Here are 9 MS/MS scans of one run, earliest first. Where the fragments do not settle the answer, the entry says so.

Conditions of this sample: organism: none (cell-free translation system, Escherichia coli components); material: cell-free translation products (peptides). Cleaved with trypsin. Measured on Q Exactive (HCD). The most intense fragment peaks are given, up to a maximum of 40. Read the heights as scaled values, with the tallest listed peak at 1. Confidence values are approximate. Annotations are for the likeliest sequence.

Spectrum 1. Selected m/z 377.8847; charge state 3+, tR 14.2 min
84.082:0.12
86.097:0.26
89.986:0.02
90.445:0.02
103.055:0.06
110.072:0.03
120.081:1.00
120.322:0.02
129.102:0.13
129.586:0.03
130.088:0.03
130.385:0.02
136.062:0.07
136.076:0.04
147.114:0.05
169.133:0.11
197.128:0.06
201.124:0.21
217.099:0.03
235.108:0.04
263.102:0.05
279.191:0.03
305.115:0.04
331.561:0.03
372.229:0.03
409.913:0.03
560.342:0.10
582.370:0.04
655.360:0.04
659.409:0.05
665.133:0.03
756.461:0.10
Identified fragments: y1 +K (147.11), y5 (560.34), y6 +V (659.41), y7 +P (756.46), b2 +FD (263.10), y1-H2O (129.10), y1-NH3 (130.09), a2 (235.11), PV-CO internal (169.13), PV internal (197.13), K-NH3 immonium (84.08), L/I immonium (86.10), F immonium (120.08)
Candidate: FDLPVGKD[+14.0157]VK (fair, 75%) or FDLPVGK[+14.0157]DVK (speculative, 15%)
Too few site-determining ions to place the modification firmly.

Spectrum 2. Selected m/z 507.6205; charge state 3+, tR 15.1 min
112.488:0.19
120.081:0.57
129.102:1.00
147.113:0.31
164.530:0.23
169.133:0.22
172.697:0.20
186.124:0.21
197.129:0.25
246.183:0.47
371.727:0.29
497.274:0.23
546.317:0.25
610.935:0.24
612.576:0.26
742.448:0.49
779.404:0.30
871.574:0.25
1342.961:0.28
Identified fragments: y1 +K (147.11), y2 +V (246.18), y1-H2O (129.10), F immonium (120.08)
Candidate: KFDFDLILPWVK (tentative, 55%)

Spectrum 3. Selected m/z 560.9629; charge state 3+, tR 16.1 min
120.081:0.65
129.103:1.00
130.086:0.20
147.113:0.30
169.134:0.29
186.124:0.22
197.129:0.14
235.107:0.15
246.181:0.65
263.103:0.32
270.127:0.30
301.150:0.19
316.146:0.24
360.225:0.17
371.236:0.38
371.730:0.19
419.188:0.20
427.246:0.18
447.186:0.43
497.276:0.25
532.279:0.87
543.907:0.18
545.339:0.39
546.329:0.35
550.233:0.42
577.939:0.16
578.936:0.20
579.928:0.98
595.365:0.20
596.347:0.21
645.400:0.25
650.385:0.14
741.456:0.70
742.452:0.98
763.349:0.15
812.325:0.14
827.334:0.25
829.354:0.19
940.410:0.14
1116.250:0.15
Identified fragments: y1 +K (147.11), y2 +V (246.18), y5 +GKD (546.33), y6 +V (645.40), y7 +P (742.45), y7++ (371.73), y1-H2O (129.10), y1-NH3 (130.09), PVGKD internal (497.28), PVGKDV internal (596.35), F immonium (120.08)
Candidate: KFDFDGDLPVGKDVK selected as M+1 (good, 90%)
Theoretical neutral mass: 1678.8566 Da

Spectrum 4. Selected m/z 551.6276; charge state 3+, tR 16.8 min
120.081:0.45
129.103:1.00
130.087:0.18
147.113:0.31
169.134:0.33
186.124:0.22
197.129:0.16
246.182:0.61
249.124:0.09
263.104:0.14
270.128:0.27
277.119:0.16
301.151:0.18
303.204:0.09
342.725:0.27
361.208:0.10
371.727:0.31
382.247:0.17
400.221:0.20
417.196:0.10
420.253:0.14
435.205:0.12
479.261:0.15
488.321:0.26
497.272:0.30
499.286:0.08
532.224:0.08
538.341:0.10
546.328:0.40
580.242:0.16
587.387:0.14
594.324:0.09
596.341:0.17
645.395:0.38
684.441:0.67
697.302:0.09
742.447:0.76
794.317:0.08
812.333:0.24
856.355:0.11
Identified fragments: y1 +K (147.11), y2 +V (246.18), y3 +D (361.21), y5 +GK (546.33), y6 +V (645.40), y7 +P (742.45), y7++ (371.73), b2 +FD (263.10), y1-H2O (129.10), y1-NH3 (130.09), GKD internal (301.15), PVGK internal (382.25), VGKD internal (400.22), PVGKD internal (497.27), PVGKDV internal (596.34), F immonium (120.08)
Candidate: FDFDRDLPVGKDVK selected as M+2 (good, 90%)
Theoretical neutral mass: 1649.8413 Da

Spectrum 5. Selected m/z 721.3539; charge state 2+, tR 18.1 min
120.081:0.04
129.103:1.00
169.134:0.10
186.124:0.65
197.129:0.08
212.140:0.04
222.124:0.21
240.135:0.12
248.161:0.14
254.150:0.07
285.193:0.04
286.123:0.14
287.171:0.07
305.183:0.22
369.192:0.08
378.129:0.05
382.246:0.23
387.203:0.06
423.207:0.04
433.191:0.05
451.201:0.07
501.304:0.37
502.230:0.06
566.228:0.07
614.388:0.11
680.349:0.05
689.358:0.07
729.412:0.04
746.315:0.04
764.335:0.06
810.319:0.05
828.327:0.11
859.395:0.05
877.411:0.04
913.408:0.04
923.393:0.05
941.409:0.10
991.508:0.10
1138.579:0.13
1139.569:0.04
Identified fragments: y6 (614.39), y7 +D (729.41), y9 +DF (991.51), y10 +F (1138.58), b3 +[+27.9949]-M[+15.9949]KF (451.20), b4 +D (566.23), b6 +FD (828.33), y1-H2O (129.10), y2-H2O (186.12), y3-H2O (285.19), y4-H2O (382.25), b2-CH4SO (240.14), b2-H2O (286.12), b3-CH4SO (387.20), b3-H2O (433.19), b4-CH4SO (502.23), b6-H2O (810.32), a3 (423.21), p-CH4SO++ (689.36), F immonium (120.08)
Candidate: [+27.9949]-M[+15.9949]KFDFDTLPVGK (speculative, 35%) or [+27.9949]-M[+15.9949]KFDFDLTPVGK (speculative, 5%)
Two adjacent residues could be the other way round.

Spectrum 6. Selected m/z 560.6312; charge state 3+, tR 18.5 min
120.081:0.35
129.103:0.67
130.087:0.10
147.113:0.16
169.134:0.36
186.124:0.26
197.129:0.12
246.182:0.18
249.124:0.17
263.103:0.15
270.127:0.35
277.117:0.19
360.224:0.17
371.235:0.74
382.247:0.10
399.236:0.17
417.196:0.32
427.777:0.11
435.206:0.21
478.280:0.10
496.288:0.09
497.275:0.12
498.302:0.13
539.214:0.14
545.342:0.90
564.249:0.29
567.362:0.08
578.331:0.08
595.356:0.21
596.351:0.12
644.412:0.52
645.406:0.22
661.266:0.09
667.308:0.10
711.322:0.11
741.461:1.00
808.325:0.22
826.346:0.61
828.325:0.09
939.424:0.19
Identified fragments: y1 +K (147.11), y2 +V (246.18), y7++ (427.78), b4 (564.25), b5 +F (711.32), b6 +D (826.35), y1-H2O (129.10), y1-NH3 (130.09), F immonium (120.08)
Candidate: [+42.0106]-MKFDFDVILPWVK (speculative, 35%)

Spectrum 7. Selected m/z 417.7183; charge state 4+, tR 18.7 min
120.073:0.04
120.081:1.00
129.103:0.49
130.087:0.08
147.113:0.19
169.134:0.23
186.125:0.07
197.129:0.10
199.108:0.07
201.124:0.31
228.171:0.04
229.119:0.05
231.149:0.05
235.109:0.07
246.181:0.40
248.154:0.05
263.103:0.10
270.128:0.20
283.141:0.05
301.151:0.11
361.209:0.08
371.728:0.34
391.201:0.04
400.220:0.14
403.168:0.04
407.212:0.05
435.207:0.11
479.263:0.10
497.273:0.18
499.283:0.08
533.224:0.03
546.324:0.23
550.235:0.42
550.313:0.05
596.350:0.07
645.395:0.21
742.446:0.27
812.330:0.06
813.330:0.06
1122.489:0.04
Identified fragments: y1 +K (147.11), y2 +V (246.18), y3 +D (361.21), y5 +GK (546.32), y6 +V (645.40), y7 +P (742.45), y7++ (371.73), y7+++ (248.15), b3 +KFD (391.20), y1-H2O (129.10), y1-NH3 (130.09), y2-H2O (228.17), y9-H2O++ (499.28), PV-CO internal (169.13), GK internal (186.13), PV internal (197.13), FD-CO internal (235.11), FD internal (263.10), GKD internal (301.15), VGKD internal (400.22), PVGKD internal (497.27), F immonium (120.08)
Candidate: KFDFDWSPVGKDVK (good, 90%)
Theoretical neutral mass: 1666.8355 Da | Precursor error: +5.1 ppm

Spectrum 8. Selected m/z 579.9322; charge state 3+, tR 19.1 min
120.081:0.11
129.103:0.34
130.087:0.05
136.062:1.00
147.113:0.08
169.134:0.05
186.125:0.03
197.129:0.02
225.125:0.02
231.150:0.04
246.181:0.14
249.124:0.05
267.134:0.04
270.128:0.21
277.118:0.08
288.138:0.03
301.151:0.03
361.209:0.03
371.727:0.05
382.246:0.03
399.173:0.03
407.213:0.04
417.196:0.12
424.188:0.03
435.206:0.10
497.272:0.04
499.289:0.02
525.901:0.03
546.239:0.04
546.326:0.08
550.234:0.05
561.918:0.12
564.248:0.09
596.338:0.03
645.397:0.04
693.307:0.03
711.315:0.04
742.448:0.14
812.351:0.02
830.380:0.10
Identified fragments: y1 +K (147.11), b4 (564.25), b5 +F (711.32), y1-H2O (129.10), y1-NH3 (130.09), y2-H2O (186.13), y4-H2O (382.25), b4-H2O (546.24), b5-H2O (693.31), F immonium (120.08)
Candidate: [+42.0106]-MKFDFDYFDSPVGK (speculative, 35%)

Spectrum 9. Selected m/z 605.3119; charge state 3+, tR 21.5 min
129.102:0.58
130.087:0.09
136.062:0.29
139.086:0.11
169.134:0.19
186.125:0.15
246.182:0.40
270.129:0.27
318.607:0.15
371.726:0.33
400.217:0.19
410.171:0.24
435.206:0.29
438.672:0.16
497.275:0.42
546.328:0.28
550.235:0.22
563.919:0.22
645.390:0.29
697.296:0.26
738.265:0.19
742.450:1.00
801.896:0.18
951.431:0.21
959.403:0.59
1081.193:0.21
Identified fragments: y2 +VK (246.18), y5 +GKD (546.33), y6 +V (645.39), y7 +P (742.45), y7++ (371.73), b3 +[+27.9949]-MKF (435.21), b4 +D (550.24), b5 +F (697.30), b7 +DF (959.40), y1-H2O (129.10), y1-NH3 (130.09), b2-H2O (270.13), b2-NH3++ (136.06), GK internal (186.13), VGKD internal (400.22), FDF internal (410.17), PVGKD internal (497.28)
Candidate: [+27.9949]-MKFDFDFLPVGKDVK (good, 85%)
Theoretical neutral mass: 1812.9120 Da | Precursor error: +1.0 ppm